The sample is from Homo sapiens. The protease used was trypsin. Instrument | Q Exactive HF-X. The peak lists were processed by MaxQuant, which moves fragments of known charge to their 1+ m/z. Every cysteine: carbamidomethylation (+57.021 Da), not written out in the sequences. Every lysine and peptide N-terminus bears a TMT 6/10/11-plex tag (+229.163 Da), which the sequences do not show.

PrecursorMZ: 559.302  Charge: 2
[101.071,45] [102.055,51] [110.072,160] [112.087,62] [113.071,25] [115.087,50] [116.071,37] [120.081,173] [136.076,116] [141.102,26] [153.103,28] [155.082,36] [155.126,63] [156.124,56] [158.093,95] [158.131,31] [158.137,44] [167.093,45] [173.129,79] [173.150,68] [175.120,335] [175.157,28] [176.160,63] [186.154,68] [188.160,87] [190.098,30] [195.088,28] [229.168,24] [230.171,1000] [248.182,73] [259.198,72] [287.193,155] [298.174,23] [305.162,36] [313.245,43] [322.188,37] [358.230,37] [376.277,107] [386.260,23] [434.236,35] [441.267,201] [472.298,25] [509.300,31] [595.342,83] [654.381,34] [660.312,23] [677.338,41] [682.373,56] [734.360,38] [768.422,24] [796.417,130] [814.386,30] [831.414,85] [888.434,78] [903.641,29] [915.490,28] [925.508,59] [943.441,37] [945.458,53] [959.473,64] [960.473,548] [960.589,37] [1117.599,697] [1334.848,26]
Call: GPGPGSNFR, probability 0.99
Cleavages seen: 7 of 8; Protein match: Heterogeneous nuclear ribonucleoproteins A2/B1 (HNRNPA2B1, P22626); Taxon: Homo sapiens; Measured neutral mass: 1116.589 Da; Residues whose order the peaks leave open: P4-G5
Explained peaks:
| m/z | ion |
|---|---|
| 230.17 | tag ion |
| 1117.60 | p |
| 175.12 | y1 |
| 441.27 | b3 |
| 120.08 | Imm-F |
| 287.19 | b1 |
| 796.42 | b7 |
| 158.09 | y1-NH3 |
| 831.41 | y8 |
| 595.34 | b5 |
| 259.20 | a1 |
| 112.09 | Imm-R-NH3 |
| 682.37 | b6 |
| 677.34 | y6 |
| 734.36 | y7 |
| 322.19 | y2 |
| 305.16 | y2-NH3 |
| 654.38 | a6 |
| 814.39 | y8-NH3 |
| 768.42 | a7 |
| 660.31 | y6-NH3 |